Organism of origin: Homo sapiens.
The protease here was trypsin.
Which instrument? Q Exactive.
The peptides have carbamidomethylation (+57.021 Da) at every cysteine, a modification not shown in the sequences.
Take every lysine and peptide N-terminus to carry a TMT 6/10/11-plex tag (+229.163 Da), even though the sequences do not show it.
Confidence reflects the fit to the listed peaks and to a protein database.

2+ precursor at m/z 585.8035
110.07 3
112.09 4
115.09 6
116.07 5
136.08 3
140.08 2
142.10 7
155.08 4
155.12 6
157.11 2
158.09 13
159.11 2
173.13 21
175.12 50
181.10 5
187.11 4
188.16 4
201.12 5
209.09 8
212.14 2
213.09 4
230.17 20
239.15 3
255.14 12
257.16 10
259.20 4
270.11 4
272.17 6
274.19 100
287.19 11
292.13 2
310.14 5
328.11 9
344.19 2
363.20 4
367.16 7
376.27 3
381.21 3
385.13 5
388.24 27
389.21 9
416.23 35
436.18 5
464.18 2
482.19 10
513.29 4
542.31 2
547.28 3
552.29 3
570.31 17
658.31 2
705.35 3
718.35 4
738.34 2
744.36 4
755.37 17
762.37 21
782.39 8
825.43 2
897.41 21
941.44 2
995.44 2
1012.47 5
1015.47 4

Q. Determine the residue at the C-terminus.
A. R, arginine.

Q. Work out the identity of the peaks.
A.
175.12 → y1
274.19 → y2
389.21 → y3
658.31 → y6
755.37 → y7
287.19 → b1
416.23 → b2
513.29 → b3
570.31 → b4
782.39 → b6
897.41 → b7
157.11 → y1-H2O
158.09 → y1-NH3
257.16 → y2-NH3
738.34 → y7-NH3
552.29 → b4-H2O
259.20 → a1
388.24 → a2
542.31 → a4
155.08 → int PG
213.09 → int PN[Deamidated]
270.11 → int GPN[Deamidated]
328.11 → int PN[Deamidated]D
367.16 → int PGPN[Deamidated]
385.13 → int GPN[Deamidated]D
482.19 → int PGPN[Deamidated]D
112.09 → imm(R-NH3)
230.17 → tag ion

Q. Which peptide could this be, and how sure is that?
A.
  GEPGPN[Deamidated]DVR (confidence 0.98)

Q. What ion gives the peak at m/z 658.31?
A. That's y6 at m/z 658.31, in other words the last 6 residues (GPNDVR), charge 1+.